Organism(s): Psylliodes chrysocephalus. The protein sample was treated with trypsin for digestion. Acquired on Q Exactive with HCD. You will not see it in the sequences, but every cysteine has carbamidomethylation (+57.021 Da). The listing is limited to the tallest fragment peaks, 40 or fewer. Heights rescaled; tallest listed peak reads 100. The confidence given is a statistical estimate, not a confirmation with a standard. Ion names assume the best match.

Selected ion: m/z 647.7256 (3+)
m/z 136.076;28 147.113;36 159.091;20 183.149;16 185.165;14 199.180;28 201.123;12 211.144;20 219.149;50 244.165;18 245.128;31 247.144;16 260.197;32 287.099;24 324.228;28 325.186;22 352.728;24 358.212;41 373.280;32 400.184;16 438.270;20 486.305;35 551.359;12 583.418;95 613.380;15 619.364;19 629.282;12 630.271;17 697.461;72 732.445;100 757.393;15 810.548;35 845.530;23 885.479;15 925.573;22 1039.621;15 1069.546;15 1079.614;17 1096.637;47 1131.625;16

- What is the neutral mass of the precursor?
  Result 1940.155 Da; calc: (m/z − 1.00728) × 3.

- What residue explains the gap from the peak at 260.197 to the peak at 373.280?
  Gap of 113.083 observed, consistent with residue mass 113.084 for leucine or isoleucine (L/I).

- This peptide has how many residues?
  17 amino acid residues.

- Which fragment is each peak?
  147.11 is y1 | 260.20 is y2 | 373.28 is y3 | 583.42 is y5 | 697.46 is y6 | 810.55 is y7 | 925.57 is y8 | 1039.62 is y9 | 1096.64 is y10 | 247.14 is b2 | 619.36 is b5 | 732.45 is b6 | 845.53 is b7 | 1131.63 is b10 | 1079.61 is y10-NH3 | 358.21 is b3-NH3 | 219.15 is a2 | 183.15 is PI-CO internal | 211.14 is PI internal | 245.13 is PF internal | 287.10 is GND internal | 324.23 is PII internal | 325.19 is LNP internal | 400.18 is IGND internal | 438.27 is LNPI internal | 486.31 is KPFI internal

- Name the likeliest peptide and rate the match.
  FVKPFIIGNDLNPIIIK [secure, 99%]

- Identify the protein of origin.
  non-specific serine/threonine protein kinase (PSYICH_LOCUS4557, A0A9P0CR31), residues 2265 to 2281.

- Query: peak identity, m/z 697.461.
  The ion y6 accounts for m/z 697.461: the last 6 residues (NPIIIK), charge 1+.

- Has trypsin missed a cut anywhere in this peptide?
  There are none.